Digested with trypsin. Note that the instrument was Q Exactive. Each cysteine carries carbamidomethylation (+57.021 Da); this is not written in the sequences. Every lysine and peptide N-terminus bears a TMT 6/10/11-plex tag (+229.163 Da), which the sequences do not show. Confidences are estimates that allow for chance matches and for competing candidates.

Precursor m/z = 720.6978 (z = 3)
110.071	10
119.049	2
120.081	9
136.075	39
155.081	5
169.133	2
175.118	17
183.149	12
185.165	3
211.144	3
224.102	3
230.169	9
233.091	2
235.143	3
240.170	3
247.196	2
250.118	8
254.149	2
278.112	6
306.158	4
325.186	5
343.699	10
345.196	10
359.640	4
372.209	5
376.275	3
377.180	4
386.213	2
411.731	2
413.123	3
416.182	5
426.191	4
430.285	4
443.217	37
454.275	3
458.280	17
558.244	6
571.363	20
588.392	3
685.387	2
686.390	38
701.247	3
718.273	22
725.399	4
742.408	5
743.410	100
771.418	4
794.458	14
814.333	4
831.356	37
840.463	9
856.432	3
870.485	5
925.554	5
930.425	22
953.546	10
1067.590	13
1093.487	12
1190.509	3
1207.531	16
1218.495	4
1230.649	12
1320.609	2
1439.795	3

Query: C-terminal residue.
Arginine (R).

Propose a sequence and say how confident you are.
DLLDGPINYVICDHMR [0.99]

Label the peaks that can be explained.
{"110.071": "Imm-H", "136.075": "Imm-Y", "155.081": "internal GP", "175.118": "y1", "183.149": "internal PI-CO", "211.144": "internal PI", "230.169": "cleaved tag", "250.118": "internal NY-CO", "278.112": "internal NY", "306.158": "y2", "325.186": "internal PIN", "345.196": "b1", "359.640": "y5 2+", "377.180": "internal NYV", "413.123": "internal CDH", "416.182": "y6 2+", "426.191": "y3-NH3", "430.285": "a2", "443.217": "y3", "458.280": "b2", "558.244": "y4", "571.363": "b3", "686.390": "b4", "701.247": "y5-NH3", "718.273": "y5", "725.399": "b5-H2O", "743.410": "b5", "814.333": "y6-NH3", "831.356": "y6", "840.463": "b6", "925.554": "a7", "930.425": "y7", "953.546": "b7", "1067.590": "b8", "1093.487": "y8", "1190.509": "y9-NH3", "1207.531": "y9", "1230.649": "b9", "1320.609": "y10"}